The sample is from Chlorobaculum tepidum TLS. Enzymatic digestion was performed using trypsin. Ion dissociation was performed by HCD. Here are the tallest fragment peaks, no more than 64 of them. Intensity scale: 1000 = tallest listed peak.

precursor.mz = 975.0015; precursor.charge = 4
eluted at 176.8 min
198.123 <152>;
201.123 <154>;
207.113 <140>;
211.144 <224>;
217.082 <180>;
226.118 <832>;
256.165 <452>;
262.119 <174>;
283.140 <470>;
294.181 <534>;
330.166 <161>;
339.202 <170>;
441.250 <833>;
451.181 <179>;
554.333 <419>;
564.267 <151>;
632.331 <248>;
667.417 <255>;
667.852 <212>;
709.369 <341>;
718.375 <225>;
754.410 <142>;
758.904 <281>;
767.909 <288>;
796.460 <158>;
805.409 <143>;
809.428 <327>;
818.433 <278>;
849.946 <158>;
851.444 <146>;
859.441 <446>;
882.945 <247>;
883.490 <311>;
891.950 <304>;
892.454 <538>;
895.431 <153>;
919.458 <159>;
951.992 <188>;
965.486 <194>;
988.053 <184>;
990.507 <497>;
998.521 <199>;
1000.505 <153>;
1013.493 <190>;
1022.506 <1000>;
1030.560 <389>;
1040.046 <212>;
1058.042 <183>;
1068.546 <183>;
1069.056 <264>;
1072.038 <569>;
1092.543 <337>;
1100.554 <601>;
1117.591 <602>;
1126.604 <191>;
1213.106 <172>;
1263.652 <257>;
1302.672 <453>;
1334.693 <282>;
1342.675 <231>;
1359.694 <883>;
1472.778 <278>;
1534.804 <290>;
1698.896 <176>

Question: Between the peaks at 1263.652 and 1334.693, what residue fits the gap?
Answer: The gap amounts to 71.041; the matching residue is alanine (A) at residue mass 71.037.

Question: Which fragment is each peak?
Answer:
- 294.18: y2 +FK
- 441.25: y3 +F
- 554.33: y4 +I
- 667.42: y5 +I
- 796.46: y6 +E
- 883.49: y7 +S
- 1030.56: y8 +F
- 1117.59: y9 +S
- 1302.67: y11 +GQ
- 1359.69: y12 +G
- 1472.78: y13 +L
- 1058.04: y19++
- 256.17: b3 +GVV
- 859.44: b8
- 1126.60: b11 +PIG
- 1263.65: b12 +H
- 632.33: b12++
- 1334.69: b13 +A
- 667.85: b13++
- 718.38: b14++ +T
- 1534.80: b15 +V
- 767.91: b15++
- 818.43: b16++ +T
- 891.95: b17++ +M(+15.99)
- 965.49: b18++ +F
- 1022.51: b19++ +N
- 1072.04: b20++ +V
- 1100.55: b21++ +G
- 1213.11: b23++ +PQ
- 1342.68: y12-NH3
- 709.37: b14-H2O++
- 758.90: b15-H2O++
- 809.43: b16-H2O++
- 882.95: b17-H2O++
- 1013.49: b19-H2O++
- 198.12: int(PQ-CO)
- 201.12: int(TV)
- 211.14: int(PI)
- 217.08: int(SE)
- 226.12: int(PQ)
- 262.12: int(FN)
- 283.14: int(GPQ)
- 330.17: int(SEI)
- 339.20: int(PQL)
- 451.18: int(SFSE)
- 892.45: b17++ iso1

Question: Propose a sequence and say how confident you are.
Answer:
1. GVVFDQGRPIGHATVTM(+15.99)FNVGPQLGGQSFSEIIFFK	confident

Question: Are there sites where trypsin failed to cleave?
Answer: It has none.

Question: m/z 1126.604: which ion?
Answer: The peak at m/z 1126.604 belongs to b11, i.e. the first 11 residues (GVVFDQGRPIG), charge 1+.